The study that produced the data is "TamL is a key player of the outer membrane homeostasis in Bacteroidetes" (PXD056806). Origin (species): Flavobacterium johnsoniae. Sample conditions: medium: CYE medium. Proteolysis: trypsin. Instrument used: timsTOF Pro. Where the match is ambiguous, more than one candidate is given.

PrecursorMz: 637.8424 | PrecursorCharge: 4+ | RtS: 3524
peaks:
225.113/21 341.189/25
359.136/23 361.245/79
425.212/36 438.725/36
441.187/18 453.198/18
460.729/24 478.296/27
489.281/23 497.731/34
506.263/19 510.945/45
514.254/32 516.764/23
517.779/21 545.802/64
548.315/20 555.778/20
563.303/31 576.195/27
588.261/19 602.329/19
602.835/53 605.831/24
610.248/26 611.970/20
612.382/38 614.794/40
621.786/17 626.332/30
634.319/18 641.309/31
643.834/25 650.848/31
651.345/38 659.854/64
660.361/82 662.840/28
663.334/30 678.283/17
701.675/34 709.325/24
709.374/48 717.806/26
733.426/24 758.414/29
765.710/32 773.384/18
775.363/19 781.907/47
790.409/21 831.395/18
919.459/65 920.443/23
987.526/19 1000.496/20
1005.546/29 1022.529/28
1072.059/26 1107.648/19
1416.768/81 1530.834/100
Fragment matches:
361.25 → y(3)+ +ITK
545.80 → y(10)++
602.33 → y(11)++ +L
659.85 → y(12)++ +D
709.37 → y(13)++ +V
1530.83 → y(14)+ +L
510.95 → y(14)+++
919.46 → b(8)+
758.41 → b(14)++
650.85 → y(12)-H2O++
651.35 → y(12)-NH3++
831.40 → b(7)-NH3+
1000.50 → b(9)-H2O+
506.26 → int. FTKE
660.36 → y(12)++ isotope
Likeliest peptide: LFTKENDAVLVDLGNGNHHIITK [fairly high, 90%]
Modified residues: none; Calculated monoisotopic mass: 2547.3445 Da; Precursor error: -1.6 ppm; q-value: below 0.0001